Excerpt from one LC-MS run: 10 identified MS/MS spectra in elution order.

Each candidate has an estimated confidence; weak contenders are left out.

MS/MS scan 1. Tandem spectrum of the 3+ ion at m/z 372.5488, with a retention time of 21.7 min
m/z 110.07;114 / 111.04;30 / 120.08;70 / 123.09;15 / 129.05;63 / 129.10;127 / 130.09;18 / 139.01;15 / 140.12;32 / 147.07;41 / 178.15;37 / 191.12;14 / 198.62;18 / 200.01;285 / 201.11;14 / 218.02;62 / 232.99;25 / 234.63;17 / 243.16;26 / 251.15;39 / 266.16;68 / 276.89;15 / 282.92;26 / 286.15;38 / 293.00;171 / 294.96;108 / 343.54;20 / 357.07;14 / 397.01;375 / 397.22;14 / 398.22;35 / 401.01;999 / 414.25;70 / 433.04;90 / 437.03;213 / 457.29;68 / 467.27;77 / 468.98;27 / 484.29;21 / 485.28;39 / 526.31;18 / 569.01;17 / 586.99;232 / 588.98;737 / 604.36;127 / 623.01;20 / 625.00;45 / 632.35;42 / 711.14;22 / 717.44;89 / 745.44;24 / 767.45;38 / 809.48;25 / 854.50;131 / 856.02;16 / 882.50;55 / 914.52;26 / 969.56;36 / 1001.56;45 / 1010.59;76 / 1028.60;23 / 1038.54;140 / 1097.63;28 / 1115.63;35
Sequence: REKAFIHKS
How sure: 90%
Other possibilities: n/a
Peaks accounted for:
110.07,immonium H
120.08,immonium F
198.62,b3-H2O++
234.63,b4-NH3++
286.15,b2+
397.22,b3-NH3+
414.25,b3+
457.29,a4+
467.27,b4-H2O+
484.29,y4+
485.28,b4+
604.36,a5+
632.35,b5+
717.44,a6+
745.44,b6+
854.50,a7+
882.50,b7+
1010.59,b8+
1115.63,precursor+

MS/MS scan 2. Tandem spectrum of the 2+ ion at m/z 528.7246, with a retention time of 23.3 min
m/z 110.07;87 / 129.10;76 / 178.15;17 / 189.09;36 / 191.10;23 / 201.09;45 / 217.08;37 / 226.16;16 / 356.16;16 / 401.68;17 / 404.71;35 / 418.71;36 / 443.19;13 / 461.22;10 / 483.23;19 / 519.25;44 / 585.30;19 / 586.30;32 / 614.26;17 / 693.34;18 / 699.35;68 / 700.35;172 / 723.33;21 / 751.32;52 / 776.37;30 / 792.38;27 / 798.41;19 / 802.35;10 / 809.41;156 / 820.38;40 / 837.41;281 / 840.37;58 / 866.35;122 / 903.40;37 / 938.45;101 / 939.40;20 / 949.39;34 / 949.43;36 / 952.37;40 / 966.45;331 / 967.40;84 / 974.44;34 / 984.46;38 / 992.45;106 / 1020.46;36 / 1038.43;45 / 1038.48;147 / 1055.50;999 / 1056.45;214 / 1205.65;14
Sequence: SEM(+15.99)HLHDTA
How sure: 90%
Other possibilities: n/a
Peaks accounted for:
110.07,immonium H
189.09,a2+
191.10,y2+
217.08,b2+
443.19,y4+
614.26,b5+
693.34,y6+
723.33,a6+
751.32,b6+
776.37,y7-CH4SO+
802.35,b7-CH4SO+
840.37,y7+
866.35,b7+
903.40,b8-CH4SO+
939.40,a8+
949.39,b8-H2O+
967.40,b8+
1056.45,precursor+

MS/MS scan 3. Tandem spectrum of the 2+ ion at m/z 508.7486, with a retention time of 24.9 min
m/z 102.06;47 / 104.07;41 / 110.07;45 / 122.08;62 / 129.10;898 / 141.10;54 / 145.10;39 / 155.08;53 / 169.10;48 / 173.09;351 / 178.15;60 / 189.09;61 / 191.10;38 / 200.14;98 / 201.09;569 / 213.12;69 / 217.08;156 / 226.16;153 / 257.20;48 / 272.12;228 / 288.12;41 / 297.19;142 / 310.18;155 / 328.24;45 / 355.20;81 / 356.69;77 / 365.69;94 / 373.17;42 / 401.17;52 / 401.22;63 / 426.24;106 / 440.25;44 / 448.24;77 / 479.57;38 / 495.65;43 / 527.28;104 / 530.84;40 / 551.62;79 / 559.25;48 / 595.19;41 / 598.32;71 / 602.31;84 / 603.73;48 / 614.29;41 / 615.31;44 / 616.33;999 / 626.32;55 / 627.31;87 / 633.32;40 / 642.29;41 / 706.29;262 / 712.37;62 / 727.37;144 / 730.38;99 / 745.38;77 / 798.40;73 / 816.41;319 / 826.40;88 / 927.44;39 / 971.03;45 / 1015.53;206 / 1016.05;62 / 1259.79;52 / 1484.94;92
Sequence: AEAEPAKETA
How sure: 99%
Other possibilities: n/a
Peaks accounted for:
102.06,immonium E
141.10,int PA-CO
169.10,int PA
173.09,a2+
191.10,y2+
200.14,int AK
201.09,b2+
272.12,b3+
297.19,int PAK
373.17,a4+
401.17,b4+
426.24,int EPAK
448.24,y4+
527.28,int PAKET
598.32,y6-H2O+
616.33,y6+
727.37,y7-H2O+
745.38,y7+
798.40,y8-H2O+
816.41,y8+
826.40,b8+
927.44,b9+

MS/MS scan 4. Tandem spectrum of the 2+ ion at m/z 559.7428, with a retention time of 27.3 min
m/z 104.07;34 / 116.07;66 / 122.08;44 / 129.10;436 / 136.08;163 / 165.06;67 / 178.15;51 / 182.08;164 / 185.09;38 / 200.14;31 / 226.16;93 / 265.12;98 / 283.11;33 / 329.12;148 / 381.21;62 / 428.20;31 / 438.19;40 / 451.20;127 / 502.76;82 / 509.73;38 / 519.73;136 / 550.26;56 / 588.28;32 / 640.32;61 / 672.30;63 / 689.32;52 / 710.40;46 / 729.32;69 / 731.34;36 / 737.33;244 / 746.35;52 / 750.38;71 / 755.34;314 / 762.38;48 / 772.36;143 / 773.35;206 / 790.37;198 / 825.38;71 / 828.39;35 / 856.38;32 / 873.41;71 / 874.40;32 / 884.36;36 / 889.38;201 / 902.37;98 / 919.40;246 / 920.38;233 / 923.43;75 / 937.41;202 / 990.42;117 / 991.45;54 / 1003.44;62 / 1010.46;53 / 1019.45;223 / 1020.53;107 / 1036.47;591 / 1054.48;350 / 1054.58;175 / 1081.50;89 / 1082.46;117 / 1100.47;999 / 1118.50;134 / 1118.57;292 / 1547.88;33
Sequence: QTSRDTTM(+15.99)Y
How sure: 99%
Other possibilities: n/a
Peaks accounted for:
136.08,immonium Y
182.08,y1+
265.12,y2-CH4SO+
329.12,y2+
588.28,b5+
672.30,b6-NH3+
689.32,b6+
762.38,a7+
772.36,b7-H2O+
773.35,b7-NH3+
790.37,b7+
825.38,y7-CH4SO+
873.41,b8-CH4SO+
889.38,y7+
919.40,b8-H2O+
920.38,b8-NH3+
937.41,b8+
990.42,y8+

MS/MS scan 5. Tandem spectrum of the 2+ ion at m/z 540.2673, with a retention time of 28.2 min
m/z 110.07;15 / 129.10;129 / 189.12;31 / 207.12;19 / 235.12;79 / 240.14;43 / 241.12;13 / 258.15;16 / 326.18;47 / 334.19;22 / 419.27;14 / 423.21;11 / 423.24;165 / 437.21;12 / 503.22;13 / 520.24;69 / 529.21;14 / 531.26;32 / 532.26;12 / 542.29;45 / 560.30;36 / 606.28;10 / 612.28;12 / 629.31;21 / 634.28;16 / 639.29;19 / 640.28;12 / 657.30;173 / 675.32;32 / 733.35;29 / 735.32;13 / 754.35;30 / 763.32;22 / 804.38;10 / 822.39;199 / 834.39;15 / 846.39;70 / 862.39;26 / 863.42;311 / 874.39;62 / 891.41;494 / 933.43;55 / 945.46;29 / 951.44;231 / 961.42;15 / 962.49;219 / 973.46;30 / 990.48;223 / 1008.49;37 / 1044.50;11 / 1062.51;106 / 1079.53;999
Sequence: KEFDHPHVA
How sure: 99%
Other possibilities: n/a
Peaks accounted for:
110.07,immonium H
189.12,y2+
207.12,int HP-CO
235.12,int HP
240.14,b2-H2O+
241.12,b2-NH3+
258.15,b2+
326.18,y3+
334.19,int PHV
423.24,y4+
437.21,b7-H2O++
503.22,b4-NH3+
520.24,b4+
529.21,int EFDH
531.26,precursor-H2O++
560.30,y5+
629.31,a5+
639.29,b5-H2O+
640.28,b5-NH3+
657.30,b5+
675.32,y6+
754.35,b6+
804.38,y7-H2O+
822.39,y7+
863.42,a7+
874.39,b7-NH3+
891.41,b7+
933.43,y8-H2O+
951.44,y8+
962.49,a8+
973.46,b8-NH3+
990.48,b8+
1079.53,precursor+

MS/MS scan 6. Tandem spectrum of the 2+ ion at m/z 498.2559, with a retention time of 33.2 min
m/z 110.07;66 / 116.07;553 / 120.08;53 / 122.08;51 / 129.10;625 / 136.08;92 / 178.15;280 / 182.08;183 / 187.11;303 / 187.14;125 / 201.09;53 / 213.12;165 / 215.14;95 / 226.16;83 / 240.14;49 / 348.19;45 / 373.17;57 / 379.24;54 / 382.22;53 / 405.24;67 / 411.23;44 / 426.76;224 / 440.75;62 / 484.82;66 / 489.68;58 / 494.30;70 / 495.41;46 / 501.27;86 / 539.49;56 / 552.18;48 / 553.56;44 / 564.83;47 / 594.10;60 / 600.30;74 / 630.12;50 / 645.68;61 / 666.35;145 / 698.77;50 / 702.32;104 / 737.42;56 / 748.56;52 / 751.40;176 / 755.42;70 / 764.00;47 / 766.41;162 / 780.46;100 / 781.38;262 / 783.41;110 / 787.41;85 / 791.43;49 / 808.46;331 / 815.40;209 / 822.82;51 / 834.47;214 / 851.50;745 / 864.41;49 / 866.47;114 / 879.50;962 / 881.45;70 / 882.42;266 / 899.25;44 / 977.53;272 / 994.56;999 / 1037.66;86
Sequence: ITDGPTKTY
How sure: 90%
Other possibilities: n/a
Peaks accounted for:
136.08,immonium Y
182.08,y1+
187.14,a2+
215.14,b2+
348.19,b7-H2O++
411.23,y3+
666.35,y6+
781.38,y7+
864.41,y8-H2O+
882.42,y8+
Probable co-eluting peptide: KEDKPPLAP/2 at m/z 497.78, with y1+ 116.07, y2+ 187.11, b3+ 373.17, y5+ 494.30, b4+ 501.27, y7+ 737.42, b7+ 808.46, y8+ 866.47, b8+ 879.50

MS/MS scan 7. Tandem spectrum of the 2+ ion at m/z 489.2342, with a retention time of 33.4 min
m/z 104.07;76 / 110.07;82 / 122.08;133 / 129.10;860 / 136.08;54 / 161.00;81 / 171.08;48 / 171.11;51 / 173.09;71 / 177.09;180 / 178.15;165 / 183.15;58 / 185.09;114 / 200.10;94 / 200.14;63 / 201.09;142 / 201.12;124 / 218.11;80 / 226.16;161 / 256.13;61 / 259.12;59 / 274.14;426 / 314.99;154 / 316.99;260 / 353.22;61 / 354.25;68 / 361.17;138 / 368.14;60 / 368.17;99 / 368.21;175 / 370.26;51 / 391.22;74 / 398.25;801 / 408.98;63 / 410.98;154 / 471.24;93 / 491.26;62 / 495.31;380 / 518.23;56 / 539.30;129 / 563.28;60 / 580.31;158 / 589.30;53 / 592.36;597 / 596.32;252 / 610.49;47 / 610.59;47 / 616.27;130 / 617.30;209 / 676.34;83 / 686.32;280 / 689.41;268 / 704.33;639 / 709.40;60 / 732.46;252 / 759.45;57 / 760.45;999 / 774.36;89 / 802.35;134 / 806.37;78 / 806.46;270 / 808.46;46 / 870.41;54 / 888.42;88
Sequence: KEMEVSPSA
How sure: 99%
Other possibilities: n/a
Peaks accounted for:
177.09,y2+
256.13,y3-H2O+
274.14,y3+
361.17,y4+
518.23,b4+
589.30,a5+
617.30,b5+
676.34,a6+
686.32,b6-H2O+
704.33,b6+
870.41,b8-H2O+
888.42,b8+
Probable co-eluting peptide: RLQPPPAQA/2 at m/z 489.28, with y2+ 218.11, b3+ 398.25, b4+ 495.31, y6+ 580.31, b5+ 592.36, b6+ 689.41, b7+ 760.45

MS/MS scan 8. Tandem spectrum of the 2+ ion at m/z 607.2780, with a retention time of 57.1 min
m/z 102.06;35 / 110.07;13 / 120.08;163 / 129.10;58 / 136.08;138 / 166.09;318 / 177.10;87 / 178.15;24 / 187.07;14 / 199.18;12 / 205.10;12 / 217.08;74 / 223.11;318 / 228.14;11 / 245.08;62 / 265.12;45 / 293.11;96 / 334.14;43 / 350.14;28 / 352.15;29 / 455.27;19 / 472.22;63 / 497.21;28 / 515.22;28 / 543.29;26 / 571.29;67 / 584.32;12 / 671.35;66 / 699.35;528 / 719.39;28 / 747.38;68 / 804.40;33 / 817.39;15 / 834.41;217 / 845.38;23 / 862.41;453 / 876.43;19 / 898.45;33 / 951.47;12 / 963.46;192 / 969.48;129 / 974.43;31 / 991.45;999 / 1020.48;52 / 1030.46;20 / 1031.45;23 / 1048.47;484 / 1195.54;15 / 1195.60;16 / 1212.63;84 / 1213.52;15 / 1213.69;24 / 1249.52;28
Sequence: DEARVQYEGF
How sure: 99%
Other possibilities: n/a
Peaks accounted for:
102.06,immonium E
120.08,immonium F
136.08,immonium Y
166.09,y1+
187.07,int EG
205.10,y2-H2O+
217.08,a2+
223.11,y2+
228.14,int VQ
245.08,b2+
265.12,int YE-CO
293.11,int YE
334.14,y3-H2O+
350.14,int YEG
352.15,y3+
455.27,int ARVQ
472.22,b4+
497.21,y4-H2O+
515.22,y4+
543.29,a5+
571.29,b5+
671.35,a6+
699.35,b6+
834.41,a7+
845.38,b7-NH3+
862.41,b7+
898.45,y7+
951.47,y8-H2O+
963.46,a8+
969.48,y8+
974.43,b8-NH3+
991.45,b8+
1020.48,a9+
1030.46,b9-H2O+
1031.45,b9-NH3+
1048.47,b9+

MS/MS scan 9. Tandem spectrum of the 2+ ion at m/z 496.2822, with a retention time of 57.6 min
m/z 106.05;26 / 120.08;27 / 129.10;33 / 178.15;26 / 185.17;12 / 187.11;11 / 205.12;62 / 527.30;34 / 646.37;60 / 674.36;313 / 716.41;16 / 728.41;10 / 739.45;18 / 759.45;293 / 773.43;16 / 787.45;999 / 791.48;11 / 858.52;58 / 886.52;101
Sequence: AERVAFLVS
How sure: 99%
Other possibilities: n/a
Peaks accounted for:
106.05,y1+
120.08,immonium F
187.11,y2-H2O+
205.12,y2+
527.30,b5+
646.37,a6+
674.36,b6+
759.45,a7+
787.45,b7+
791.48,y7+
858.52,a8+
886.52,b8+

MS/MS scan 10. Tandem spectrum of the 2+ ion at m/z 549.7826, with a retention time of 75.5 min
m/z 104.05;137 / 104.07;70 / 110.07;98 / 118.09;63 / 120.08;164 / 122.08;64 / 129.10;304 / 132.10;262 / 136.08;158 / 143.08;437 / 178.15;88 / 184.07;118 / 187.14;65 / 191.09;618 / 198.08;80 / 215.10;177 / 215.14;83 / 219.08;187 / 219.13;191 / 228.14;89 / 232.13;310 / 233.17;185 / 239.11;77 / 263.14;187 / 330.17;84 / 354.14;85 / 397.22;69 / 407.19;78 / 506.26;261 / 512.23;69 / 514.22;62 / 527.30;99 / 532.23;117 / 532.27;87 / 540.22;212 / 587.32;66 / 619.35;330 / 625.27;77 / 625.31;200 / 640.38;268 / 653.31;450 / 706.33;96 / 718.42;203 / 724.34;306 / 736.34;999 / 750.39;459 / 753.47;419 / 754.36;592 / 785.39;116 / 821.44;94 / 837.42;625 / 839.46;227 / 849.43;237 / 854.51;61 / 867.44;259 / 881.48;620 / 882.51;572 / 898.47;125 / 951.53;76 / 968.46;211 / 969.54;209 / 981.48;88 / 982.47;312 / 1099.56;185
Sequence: HTDWLTLNV
How sure: 99%
Other possibilities: n/a
Peaks accounted for:
110.07,immonium H
118.09,y1+
215.10,y2-NH3+
232.13,y2+
239.11,b2+
354.14,b3+
512.23,a4+
540.22,b4+
625.31,a5+
653.31,b5+
736.34,b6-H2O+
754.36,b6+
849.43,b7-H2O+
867.44,b7+
981.48,b8+

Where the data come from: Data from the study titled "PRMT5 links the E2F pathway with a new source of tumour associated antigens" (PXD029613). The analysed material came from Homo sapiens. The sample: strain: HCT116; material: colon cancer cells. The samples were not digested with a protease. MS used: Orbitrap Fusion Lumos.